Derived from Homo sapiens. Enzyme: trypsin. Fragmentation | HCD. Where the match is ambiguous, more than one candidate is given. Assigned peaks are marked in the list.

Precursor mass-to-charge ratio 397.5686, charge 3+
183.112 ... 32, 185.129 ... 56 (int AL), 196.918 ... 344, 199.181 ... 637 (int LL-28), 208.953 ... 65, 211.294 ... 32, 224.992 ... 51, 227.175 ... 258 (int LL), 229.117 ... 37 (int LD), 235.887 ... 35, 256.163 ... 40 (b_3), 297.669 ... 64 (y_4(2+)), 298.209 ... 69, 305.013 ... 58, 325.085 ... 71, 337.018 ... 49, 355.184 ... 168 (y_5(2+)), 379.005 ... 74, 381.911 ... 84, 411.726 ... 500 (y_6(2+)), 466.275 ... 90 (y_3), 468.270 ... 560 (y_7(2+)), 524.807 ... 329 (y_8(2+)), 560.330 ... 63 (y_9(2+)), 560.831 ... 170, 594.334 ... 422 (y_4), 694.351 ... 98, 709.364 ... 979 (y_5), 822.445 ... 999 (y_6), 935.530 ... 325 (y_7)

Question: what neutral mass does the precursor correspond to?
Using (m/z − 1.00728) × 3, the mass is 1189.684 Da.

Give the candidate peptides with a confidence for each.
1. AALLLDQYRK - 99%